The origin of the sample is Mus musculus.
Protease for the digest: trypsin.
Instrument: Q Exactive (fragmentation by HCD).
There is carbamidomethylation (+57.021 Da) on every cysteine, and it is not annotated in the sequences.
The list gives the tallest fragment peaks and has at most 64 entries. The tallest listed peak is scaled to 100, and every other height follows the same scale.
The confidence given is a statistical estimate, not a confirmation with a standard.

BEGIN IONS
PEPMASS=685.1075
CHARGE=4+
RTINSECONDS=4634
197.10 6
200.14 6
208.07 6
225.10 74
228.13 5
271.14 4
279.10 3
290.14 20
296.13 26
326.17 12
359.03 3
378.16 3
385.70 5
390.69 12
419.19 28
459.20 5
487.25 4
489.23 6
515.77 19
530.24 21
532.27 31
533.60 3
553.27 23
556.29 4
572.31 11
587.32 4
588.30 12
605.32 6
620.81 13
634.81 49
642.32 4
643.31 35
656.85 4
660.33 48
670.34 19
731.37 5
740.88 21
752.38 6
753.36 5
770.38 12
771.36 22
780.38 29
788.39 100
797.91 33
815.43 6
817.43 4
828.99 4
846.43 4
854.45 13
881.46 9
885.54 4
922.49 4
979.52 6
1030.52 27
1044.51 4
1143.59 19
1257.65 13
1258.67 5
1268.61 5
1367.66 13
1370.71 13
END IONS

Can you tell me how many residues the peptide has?
The peptide is 22 residues long.

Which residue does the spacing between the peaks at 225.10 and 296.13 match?
Here the gap is 71.03, a match for alanine (A) with its residue mass of 71.04.

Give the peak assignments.
290.14 y2 | 419.19 y3 | 532.27 y4 | 660.33 y5 | 788.39 y6 | 1030.52 y7 | 515.77 y7++ | 572.31 y8++ | 1257.65 y9 | 979.52 y15++ | 225.10 b2 | 296.13 b3 | 459.20 b4 | 530.24 b5 | 643.31 b6 | 780.38 b7 | 390.69 b7++ | 553.27 b10++ | 1268.61 b11 | 634.81 b11++ | 1367.66 b12 | 740.88 b13++ | 797.91 b14++ | 854.45 b15++ | 642.32 y5-H2O | 770.38 y6-H2O | 771.36 y6-NH3 | 385.70 y6-H2O++ | 620.81 y9-NH3++ | 197.10 a2 | 752.38 a7 | 200.14 LN-CO internal | 228.13 LN internal | 279.10 DY internal | 326.17 PLD internal | 378.16 DYV internal | 489.23 PLDY internal | 588.30 PLDYV internal

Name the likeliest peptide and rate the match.
SHAYAIHPLDYVLNLK[GG]QQIEDR
Confidence: 99%